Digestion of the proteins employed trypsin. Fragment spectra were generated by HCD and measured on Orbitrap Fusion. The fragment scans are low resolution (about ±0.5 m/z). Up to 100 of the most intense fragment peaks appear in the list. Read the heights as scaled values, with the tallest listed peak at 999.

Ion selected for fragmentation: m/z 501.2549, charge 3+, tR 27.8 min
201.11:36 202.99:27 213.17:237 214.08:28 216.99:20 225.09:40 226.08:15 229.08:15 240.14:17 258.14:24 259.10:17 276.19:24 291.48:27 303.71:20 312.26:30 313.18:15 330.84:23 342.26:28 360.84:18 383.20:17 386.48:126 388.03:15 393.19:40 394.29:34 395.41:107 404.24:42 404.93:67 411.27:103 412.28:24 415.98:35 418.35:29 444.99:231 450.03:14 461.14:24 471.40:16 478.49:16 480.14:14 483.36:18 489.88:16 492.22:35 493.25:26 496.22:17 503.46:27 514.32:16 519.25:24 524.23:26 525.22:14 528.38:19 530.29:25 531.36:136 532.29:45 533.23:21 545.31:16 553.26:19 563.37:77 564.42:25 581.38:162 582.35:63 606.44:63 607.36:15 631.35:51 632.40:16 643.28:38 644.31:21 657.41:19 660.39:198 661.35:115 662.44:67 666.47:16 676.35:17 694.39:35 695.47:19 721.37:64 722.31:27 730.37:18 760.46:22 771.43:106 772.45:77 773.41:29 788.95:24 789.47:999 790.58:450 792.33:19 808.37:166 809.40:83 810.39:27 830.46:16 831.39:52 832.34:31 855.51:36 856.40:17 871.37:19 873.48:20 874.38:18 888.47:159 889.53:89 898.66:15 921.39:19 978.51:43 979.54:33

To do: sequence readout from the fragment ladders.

For precursor m/z 501.2549 and charge 3+: neutral mass 1500.743 Da.

y series, reading in from the C-terminus, initial value water plus a proton (19.018):
y2 276.19: +257.17 = a gap that may be A + W, or E + K/Q, or R + T (this step gives no order)
y3 404.24: +128.05 = K/Q
y4 519.25: +115.01 = D
y5 606.44: +87.19 = S
y6 721.37: +114.93 = D
y7 808.37: +87.00 = S
y9 978.51: +170.14 = a gap that may be A + V, or G + L/I (this step gives no order)
Taking the last y ion from MH+ leaves 523.24 = a gap, not read here

b fragments, read from the N-terminus, starting with one proton (1.007):
b2 225.09: +224.08 = a gap that may be H + S (this step gives no order)
b3 312.26: +87.17 = S
b4 411.27: +99.01 = V
b6 581.38: +170.11 = a gap that may be A + V, or G + L/I (this step gives no order)
b7 694.39: +113.01 = L/I

From b 411.27, y 978.51 and the neutral mass: 112.98 = L/I
From b 581.38, y 978.51 and the neutral mass: 57.13 = G

These singly charged ions give only part of the sequence: <gap 224.08>SVLGLSDSD(K/Q)<gap 257.17>. L stands for leucine or isoleucine, which have the same mass.

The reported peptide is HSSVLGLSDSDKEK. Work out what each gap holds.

Gap 224.08 -> HS (224.091)
Gap 257.17 -> EK (257.138)
Whole peptide: calculated 1500.742 Da, measured 1500.743.

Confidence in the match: very strong, 99%
What each peak is: 225.09 [b2]; 276.19 [y2]; 312.26 [b3]; 404.24 [y3]; 404.93 [y7^2]; 411.27 [b4]; 412.28 [b4+i]; 519.25 [y4]; 563.37 [b6-H2O]; 564.42 [b6-H2O+i]; 581.38 [b6]; 582.35 [b6+i]; 606.44 [y5]; 607.36 [y5+i]; 694.39 [b7]; 695.47 [b7+i]; 721.37 [y6]; 722.31 [y6+i]; 808.37 [y7]; 809.40 [y7+i]; 978.51 [y9]; 979.54 [y9+i]